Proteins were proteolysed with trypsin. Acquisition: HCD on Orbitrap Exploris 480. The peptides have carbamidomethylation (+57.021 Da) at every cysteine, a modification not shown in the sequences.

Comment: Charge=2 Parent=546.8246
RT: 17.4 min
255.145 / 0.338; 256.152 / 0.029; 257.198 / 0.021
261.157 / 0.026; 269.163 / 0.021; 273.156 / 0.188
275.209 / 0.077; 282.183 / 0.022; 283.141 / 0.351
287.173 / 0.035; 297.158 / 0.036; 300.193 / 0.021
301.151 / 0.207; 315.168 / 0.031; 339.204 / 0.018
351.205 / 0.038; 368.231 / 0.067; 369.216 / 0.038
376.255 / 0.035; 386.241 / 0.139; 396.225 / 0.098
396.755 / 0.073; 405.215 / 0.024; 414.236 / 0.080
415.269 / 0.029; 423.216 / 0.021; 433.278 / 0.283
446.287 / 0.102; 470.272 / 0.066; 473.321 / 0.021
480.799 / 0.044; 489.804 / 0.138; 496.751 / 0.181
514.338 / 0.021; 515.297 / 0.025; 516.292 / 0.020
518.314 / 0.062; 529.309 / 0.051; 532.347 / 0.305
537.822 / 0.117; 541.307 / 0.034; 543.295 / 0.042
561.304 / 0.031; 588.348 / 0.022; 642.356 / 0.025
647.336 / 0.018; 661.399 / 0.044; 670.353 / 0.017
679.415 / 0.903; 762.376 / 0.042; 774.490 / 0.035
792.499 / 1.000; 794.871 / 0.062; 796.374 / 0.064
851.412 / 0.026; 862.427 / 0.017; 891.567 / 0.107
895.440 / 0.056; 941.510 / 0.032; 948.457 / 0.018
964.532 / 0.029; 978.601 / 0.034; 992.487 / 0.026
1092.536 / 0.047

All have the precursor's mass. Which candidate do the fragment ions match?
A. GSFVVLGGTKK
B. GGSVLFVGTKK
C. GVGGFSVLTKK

Option: B; peptide: GGSVLFVGTKK. Ion matches (b and y): 4 for A, 15 for B and 3 for C.

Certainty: secure
Annotated peaks: 275.209: y2+, 376.255: y3+, 433.278: y4+, 532.347: y5+, 679.415: y6+, 792.499: y7+, 396.755: y7++, 891.567: y8+, 446.287: y8++, 978.601: y9+, 489.804: y9++, 518.314: y10++, 301.151: b4+, 414.236: b5+, 561.304: b6+, 257.198: y2-H2O+, 415.269: y4-H2O+, 514.338: y5-H2O+, 661.399: y6-H2O+, 774.490: y7-H2O+, 480.799: y9-H2O++, 283.141: b4-H2O+, 396.225: b5-H2O+, 543.295: b6-H2O+, 642.356: b7-H2O+, 273.156: a4+, 386.241: a5+, 537.822: precursor-H2O++, 269.163: internal GTK-H2O, 282.183: internal SVL-H2O, 287.173: internal GTK, 300.193: internal SVL, 405.215: internal FVGT
Looks chimeric with: AAEGEKLGLTEAPTPR/3 at m/z 547.29, with 470.272: y4+, 541.307: y5+, 670.353: y6+, 941.510: y9+